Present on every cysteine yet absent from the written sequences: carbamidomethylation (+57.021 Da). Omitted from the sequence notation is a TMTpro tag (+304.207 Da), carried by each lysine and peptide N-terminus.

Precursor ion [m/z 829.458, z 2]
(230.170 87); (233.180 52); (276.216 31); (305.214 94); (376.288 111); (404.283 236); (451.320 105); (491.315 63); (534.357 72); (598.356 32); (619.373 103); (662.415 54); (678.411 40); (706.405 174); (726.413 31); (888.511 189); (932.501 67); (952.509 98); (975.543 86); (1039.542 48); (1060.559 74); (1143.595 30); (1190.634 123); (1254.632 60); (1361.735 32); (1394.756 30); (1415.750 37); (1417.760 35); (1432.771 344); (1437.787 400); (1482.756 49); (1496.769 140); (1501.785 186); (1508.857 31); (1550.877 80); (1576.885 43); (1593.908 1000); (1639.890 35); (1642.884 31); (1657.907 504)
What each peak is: 451.320: y1 | 598.356: y2 | 726.413: y3 | 952.509: y5 | 1039.542: y6 | 1254.632: y8 | 404.283: b1 | 491.315: b2 | 619.373: b3 | 706.405: b4 | 932.501: b6 | 1060.559: b7 | 534.357: y2-CH4SO | 662.415: y3-CH4SO | 888.511: y5-CH4SO | 975.543: y6-CH4SO | 1190.634: y8-CH4SO | 1143.595: b8-CH4SO | 376.288: a1 | 678.411: a4 | 1657.907: precursor | 305.214: tag ion
Proposed sequence: VSQSPEQM(ox)K 0.99
Modified residues: oxidation on M8; Calculated mass: 1656.9002 Da; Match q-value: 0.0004; Order not shown by the fragments: P5-E6

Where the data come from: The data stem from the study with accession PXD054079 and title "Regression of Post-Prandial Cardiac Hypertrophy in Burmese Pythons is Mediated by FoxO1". Origin (species): Python bivittatus. Sample conditions: material: heart ventricle tissue; mixed: pooled feeding timepoints (TMT multiplex). Protein digestion was performed with trypsin. MS instrument: Q Exactive HF-X. Note that fragments of known charge are reported as if singly charged.